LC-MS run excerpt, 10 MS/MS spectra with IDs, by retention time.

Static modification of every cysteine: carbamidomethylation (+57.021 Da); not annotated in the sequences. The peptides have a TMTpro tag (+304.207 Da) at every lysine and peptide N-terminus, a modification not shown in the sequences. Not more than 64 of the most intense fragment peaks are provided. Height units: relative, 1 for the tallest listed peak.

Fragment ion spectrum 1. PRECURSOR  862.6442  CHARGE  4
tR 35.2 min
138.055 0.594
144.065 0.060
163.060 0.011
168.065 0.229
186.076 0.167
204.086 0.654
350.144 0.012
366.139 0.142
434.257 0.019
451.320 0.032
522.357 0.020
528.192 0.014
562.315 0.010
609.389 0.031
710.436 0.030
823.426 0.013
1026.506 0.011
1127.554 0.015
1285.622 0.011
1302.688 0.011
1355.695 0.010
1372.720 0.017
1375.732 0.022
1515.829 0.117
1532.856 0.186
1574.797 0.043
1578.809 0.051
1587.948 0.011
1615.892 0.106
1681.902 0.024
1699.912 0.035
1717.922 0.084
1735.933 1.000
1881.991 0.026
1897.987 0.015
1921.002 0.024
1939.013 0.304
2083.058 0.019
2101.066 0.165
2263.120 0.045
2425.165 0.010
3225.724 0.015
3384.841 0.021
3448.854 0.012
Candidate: EQNFTSAK with an N-glycan of about 1915 Da, composition not settled, 0.90
Peak labels:
y1: 451.320
y2: 522.357
y3: 609.389
y4: 710.436
b1: 434.257
b2: 562.315
b4: 823.426
HexNAc fragment: 138.055
HexNAc fragment: 144.065
HexNAc-2H2O: 168.065
HexNAc-H2O: 186.076
HexNAc: 204.086
HexHexNAc: 366.139
Hex2HexNAc: 528.192
Y0: 1532.856
Y1: 1735.933
Y1+Fuc: 1881.991
Y2: 1939.013
Y3: 2101.066
Y4: 2263.120
Y5: 2425.165

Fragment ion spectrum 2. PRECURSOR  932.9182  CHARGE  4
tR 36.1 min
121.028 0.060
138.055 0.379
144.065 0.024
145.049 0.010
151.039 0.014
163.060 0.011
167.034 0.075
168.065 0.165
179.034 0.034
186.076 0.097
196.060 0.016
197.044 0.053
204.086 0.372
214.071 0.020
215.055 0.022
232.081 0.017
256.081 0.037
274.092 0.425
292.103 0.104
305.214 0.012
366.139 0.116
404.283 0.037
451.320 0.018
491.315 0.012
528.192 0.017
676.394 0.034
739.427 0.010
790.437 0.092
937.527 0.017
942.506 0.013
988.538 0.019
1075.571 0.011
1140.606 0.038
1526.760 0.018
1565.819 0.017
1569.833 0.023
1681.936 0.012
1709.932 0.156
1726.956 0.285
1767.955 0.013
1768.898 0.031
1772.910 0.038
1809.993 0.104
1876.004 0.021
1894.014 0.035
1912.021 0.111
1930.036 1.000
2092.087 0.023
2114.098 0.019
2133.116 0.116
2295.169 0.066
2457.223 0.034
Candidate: VSGQNPTSSN[+2001.6931]K, 0.90
Mass error: -0.0 ppm; From protein: Thy-1 membrane glycoprotein (Thy1, P01830)
Peak labels:
y1: 451.320
y4: 739.427
y6: 937.527
b1: 404.283
b2: 491.315
b4: 676.394
b5: 790.437
b7: 988.538
b8: 1075.571
HexNAc fragment: 138.055
HexNAc fragment: 144.065
HexNAc-2H2O: 168.065
HexNAc-H2O: 186.076
HexNAc: 204.086
NeuAc-H2O: 274.092
NeuAc: 292.103
HexHexNAc: 366.139
Hex2HexNAc: 528.192
Y0: 1726.956
Y1: 1930.036
Y2: 2133.116
Y3: 2295.169
Y4: 2457.223
whole tag: 305.214

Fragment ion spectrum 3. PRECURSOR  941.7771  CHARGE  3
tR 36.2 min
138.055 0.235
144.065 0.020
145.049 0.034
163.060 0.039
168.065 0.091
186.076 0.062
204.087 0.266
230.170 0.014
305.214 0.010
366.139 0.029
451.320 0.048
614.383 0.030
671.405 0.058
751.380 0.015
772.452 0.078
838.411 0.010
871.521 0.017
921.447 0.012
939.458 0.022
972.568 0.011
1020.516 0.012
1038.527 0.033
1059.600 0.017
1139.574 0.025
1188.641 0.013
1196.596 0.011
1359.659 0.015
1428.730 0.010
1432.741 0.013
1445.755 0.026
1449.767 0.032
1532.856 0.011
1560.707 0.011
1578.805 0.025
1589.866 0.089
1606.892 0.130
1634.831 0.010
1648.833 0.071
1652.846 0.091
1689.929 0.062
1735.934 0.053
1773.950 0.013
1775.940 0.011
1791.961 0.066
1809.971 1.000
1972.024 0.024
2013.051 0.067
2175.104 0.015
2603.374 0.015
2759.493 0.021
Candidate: N[+1216.4229]ESTVTGYK, 0.90
Mass error: +0.2 ppm
Peak labels:
y1: 451.320
y2: 614.383
y3: 671.405
y4: 772.452
y5: 871.521
y6: 972.568
y7: 1059.600
y8: 1188.641
HexNAc fragment: 138.055
HexNAc fragment: 144.065
HexNAc-2H2O: 168.065
HexNAc-H2O: 186.076
HexNAc: 204.087
HexHexNAc: 366.139
Y0: 1606.892
Y1: 1809.971
Y2: 2013.051
Y3: 2175.104
whole tag: 305.214

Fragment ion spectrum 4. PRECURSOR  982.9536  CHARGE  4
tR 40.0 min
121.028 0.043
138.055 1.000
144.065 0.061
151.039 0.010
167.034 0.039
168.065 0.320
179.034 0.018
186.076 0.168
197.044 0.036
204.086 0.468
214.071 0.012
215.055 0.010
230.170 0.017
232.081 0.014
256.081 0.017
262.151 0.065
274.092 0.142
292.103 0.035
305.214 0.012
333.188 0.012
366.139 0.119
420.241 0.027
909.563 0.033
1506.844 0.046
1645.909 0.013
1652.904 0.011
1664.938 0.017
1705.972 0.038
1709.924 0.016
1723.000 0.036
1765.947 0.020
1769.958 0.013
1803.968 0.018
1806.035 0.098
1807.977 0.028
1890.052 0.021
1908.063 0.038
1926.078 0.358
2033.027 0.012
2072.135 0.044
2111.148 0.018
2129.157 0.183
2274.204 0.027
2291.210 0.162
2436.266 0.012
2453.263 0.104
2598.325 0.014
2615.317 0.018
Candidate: DGKPLLNDSR plus an N-glycan near 2206 Da; its composition is open, 0.90
Peak labels:
y2: 262.151
b1: 420.241
b3: 909.563
HexNAc fragment: 138.055
HexNAc fragment: 144.065
HexNAc-2H2O: 168.065
HexNAc-H2O: 186.076
HexNAc: 204.086
NeuAc-H2O: 274.092
NeuAc: 292.103
HexHexNAc: 366.139
Y0: 1723.000
Y1: 1926.078
Y1+Fuc: 2072.135
Y2: 2129.157
Y3: 2291.210
Y4: 2453.263
Y5: 2615.317
whole tag: 305.214

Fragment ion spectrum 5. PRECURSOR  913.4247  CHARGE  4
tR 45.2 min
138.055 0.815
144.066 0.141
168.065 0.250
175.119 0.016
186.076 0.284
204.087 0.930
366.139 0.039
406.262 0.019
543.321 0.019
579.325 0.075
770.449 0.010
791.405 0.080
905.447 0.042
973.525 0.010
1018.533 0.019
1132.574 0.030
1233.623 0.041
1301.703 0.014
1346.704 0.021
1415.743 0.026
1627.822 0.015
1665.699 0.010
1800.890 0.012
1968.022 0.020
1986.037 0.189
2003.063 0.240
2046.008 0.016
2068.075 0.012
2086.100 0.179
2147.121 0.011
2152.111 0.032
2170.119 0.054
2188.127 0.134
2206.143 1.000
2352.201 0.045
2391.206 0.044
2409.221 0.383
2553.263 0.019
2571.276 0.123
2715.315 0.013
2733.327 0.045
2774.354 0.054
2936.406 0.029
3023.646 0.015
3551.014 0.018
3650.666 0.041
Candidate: THN[+1647.6132]LTNLNPDLQYR, 0.90
Mass error: +0.2 ppm
Peak labels:
y1: 175.119
y4: 579.325
y6: 791.405
y7: 905.447
y8: 1018.533
y9: 1132.574
y10: 1233.623
y11: 1346.704
b1: 406.262
b2: 543.321
b4: 770.449
HexNAc fragment: 138.055
HexNAc fragment: 144.066
HexNAc-2H2O: 168.065
HexNAc-H2O: 186.076
HexNAc: 204.087
HexHexNAc: 366.139
Y0: 2003.063
Y1: 2206.143
Y1+Fuc: 2352.201
Y2: 2409.221
Y3: 2571.276
Y4: 2733.327
p: 3650.666

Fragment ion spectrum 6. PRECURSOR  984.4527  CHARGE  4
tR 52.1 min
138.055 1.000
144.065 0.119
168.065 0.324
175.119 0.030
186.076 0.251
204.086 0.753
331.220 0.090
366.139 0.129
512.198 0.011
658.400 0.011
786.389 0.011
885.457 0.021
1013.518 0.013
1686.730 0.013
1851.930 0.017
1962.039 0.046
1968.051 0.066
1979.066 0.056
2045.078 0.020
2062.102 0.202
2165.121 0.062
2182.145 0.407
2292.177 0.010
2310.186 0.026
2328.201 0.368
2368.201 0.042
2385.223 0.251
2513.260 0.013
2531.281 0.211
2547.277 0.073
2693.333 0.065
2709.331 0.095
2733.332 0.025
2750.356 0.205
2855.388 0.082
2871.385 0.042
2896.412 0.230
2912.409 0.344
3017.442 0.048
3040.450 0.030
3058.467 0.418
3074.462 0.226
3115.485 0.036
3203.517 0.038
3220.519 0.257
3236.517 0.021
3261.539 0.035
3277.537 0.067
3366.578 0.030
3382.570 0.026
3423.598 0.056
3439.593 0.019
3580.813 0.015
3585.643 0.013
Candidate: VQNMSQSIEVLDRR plus an N-glycan near 1956 Da; its composition is open, 0.90
Peak labels:
y1: 175.119
y2: 331.220
y5: 658.400
HexNAc fragment: 138.055
HexNAc fragment: 144.065
HexNAc-2H2O: 168.065
HexNAc-H2O: 186.076
HexNAc: 204.086
HexHexNAc: 366.139
HexHexNAcFuc: 512.198
Y0: 1979.066
Y1: 2182.145
Y1+Fuc: 2328.201
Y2: 2385.223
Y2+Fuc: 2531.281
Y3: 2547.277
Y4: 2709.331
Y5: 2871.385

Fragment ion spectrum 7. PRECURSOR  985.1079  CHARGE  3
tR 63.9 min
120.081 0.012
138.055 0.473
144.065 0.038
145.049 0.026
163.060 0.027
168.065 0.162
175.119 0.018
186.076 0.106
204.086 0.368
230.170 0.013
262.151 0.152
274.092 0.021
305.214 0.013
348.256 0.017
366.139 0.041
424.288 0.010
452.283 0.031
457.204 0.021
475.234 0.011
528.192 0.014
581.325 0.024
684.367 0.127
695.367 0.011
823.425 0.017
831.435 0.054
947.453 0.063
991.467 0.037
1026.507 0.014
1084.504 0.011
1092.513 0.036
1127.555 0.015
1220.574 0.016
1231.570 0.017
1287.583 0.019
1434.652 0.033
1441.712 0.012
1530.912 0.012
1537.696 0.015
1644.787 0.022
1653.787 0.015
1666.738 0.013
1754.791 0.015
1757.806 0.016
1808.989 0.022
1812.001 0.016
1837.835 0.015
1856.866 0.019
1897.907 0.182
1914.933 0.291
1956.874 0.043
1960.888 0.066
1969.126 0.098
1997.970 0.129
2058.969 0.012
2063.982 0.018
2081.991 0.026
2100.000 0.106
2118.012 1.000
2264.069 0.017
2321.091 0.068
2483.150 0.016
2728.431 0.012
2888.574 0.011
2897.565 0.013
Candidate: FEN[+1038.3751]QTCFPLPDSR, 0.90
Mass error: +0.0 ppm; From protein: Versican core protein (Fragments) (Vcan, Q9ERB4)
Peak labels:
y1: 175.119
y2: 262.151
y6: 684.367
y7: 831.435
y8: 991.467
y9: 1092.513
y10: 1220.574
b1: 452.283
b2: 581.325
b3: 695.367
b4: 823.425
b6: 1084.504
b7: 1231.570
b9: 1441.712
b11: 1653.787
y4-NH3: 457.204
a1: 424.288
HexNAc fragment: 138.055
HexNAc fragment: 144.065
HexNAc-2H2O: 168.065
HexNAc-H2O: 186.076
HexNAc: 204.086
HexHexNAc: 366.139
Hex2HexNAc: 528.192
Y0: 1914.933
Y1: 2118.012
Y1+Fuc: 2264.069
Y2: 2321.091
Y3: 2483.150
Imm-F: 120.081
whole tag: 305.214

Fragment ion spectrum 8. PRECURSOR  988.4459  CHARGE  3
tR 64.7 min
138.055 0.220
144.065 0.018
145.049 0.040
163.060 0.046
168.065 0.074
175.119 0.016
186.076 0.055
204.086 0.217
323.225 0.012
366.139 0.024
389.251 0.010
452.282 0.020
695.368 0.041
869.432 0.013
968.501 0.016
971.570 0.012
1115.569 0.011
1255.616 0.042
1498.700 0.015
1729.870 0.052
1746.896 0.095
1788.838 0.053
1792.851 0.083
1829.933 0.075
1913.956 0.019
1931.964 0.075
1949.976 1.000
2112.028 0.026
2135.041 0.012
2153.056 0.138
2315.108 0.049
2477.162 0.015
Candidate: FQDSSVFN[+1216.4229]ETLR, 0.90
Mass error: +0.7 ppm; From protein: MAM domain-containing glycosylphosphatidylinositol anchor protein 2 (Mdga2, P60756)
Peak labels:
y1: 175.119
y3: 389.251
b1: 452.282
b3: 695.368
b5: 869.432
b6: 968.501
b7: 1115.569
HexNAc fragment: 138.055
HexNAc fragment: 144.065
HexNAc-2H2O: 168.065
HexNAc-H2O: 186.076
HexNAc: 204.086
HexHexNAc: 366.139
Y0: 1746.896
Y1: 1949.976
Y2: 2153.056
Y3: 2315.108
Y4: 2477.162

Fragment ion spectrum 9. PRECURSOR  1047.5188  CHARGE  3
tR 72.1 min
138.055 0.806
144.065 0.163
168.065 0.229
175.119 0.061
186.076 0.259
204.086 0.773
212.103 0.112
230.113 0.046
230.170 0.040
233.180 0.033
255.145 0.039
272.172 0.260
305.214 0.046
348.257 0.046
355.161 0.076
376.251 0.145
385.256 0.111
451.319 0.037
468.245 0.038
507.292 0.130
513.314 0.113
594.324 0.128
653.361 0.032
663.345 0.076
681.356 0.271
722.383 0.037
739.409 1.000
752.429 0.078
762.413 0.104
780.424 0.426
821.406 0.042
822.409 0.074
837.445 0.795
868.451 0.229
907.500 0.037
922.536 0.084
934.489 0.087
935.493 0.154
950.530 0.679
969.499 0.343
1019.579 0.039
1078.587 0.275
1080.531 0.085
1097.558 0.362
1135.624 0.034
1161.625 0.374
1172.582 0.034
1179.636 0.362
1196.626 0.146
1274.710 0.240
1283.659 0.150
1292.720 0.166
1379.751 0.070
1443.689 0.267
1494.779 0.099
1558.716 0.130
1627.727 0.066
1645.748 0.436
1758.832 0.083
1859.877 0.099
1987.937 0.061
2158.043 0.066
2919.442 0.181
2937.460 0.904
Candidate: AMSSVGIQTISDCSVQTEPEQLPR plus O-linked sugar of composition HexNAc1 (+203.079 Da), site not determined, 0.90
Peak labels:
y1: 175.119
y2: 272.172
y3: 385.256
y4: 513.314
y6: 739.409
y7: 868.451
y8: 969.499
y9: 1097.558
y10: 1196.626
y11: 1283.659
y12: 1443.689
y13: 1558.716
y14: 1645.748
y15: 1758.832
y16: 1859.877
y17: 1987.937
y19: 2158.043
y21++: 1172.582
b1: 376.251
b2: 507.292
b3: 594.324
b4: 681.356
b5: 780.424
b6: 837.445
b7: 950.530
b8: 1078.587
b9: 1179.636
b10: 1292.720
b11: 1379.751
b12: 1494.779
y2-NH3: 255.145
y6-NH3: 722.383
y9-NH3: 1080.531
y14-H2O: 1627.727
b4-H2O: 663.345
b5-H2O: 762.413
b9-H2O: 1161.625
b10-H2O: 1274.710
a1: 348.257
a4: 653.361
a5: 752.429
a7: 922.536
HexNAc fragment: 138.055
HexNAc fragment: 144.065
HexNAc-2H2O: 168.065
HexNAc-H2O: 186.076
HexNAc: 204.086
Y0: 2937.460
internal-QT-H2O: 212.103
internal-QT: 230.113
internal-PEQ: 355.161
internal-PEQL: 468.245
whole tag: 305.214

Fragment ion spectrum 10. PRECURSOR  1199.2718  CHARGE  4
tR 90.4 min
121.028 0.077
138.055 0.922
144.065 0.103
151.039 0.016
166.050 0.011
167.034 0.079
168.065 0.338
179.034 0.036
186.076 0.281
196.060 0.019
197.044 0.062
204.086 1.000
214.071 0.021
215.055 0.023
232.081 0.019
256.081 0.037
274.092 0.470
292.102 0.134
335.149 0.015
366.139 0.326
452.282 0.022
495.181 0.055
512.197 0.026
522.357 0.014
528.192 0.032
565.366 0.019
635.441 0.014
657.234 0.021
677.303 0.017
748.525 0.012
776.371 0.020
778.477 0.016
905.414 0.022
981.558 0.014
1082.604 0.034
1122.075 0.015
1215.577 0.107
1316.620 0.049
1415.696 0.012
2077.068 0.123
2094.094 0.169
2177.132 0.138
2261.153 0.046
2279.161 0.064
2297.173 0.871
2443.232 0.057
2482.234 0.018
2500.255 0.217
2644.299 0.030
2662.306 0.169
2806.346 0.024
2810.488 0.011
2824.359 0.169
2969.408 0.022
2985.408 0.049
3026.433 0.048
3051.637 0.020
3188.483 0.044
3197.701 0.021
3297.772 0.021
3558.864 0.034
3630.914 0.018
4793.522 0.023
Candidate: FLNVTPNVEVNVECR carrying about 2700 Da of N-glycan of unsettled composition, 0.90
Peak labels:
y2: 335.149
y5: 677.303
y6: 776.371
y7: 905.414
y10: 1215.577
y11: 1316.620
y12: 1415.696
b1: 452.282
b2: 565.366
b4: 778.477
HexNAc fragment: 138.055
HexNAc fragment: 144.065
HexNAc-2H2O: 168.065
HexNAc-H2O: 186.076
HexNAc: 204.086
NeuAc-H2O: 274.092
NeuAc: 292.102
HexHexNAc: 366.139
HexHexNAcFuc: 512.197
Hex2HexNAc: 528.192
HexHexNAcNeuAc: 657.234
Y0: 2094.094
Y1: 2297.173
Y1+Fuc: 2443.232
Y2: 2500.255
Y3: 2662.306
Y4: 2824.359

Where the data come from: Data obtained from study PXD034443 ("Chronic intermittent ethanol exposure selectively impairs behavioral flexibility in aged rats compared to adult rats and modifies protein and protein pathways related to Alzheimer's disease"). Organism: Rattus norvegicus. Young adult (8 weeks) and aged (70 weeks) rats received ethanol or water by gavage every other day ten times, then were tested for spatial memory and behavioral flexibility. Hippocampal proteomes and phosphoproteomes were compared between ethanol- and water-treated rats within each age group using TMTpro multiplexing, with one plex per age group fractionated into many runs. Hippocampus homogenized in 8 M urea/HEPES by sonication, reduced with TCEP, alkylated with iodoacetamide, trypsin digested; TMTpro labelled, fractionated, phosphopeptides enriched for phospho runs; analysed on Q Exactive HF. Experimental condition: material: hippocampus; time: aged (70 weeks old at start); tmt mix: ethanol gavage and water gavage rats; fraction: 21. The digest was prepared with trypsin. The instrument was Q Exactive HF.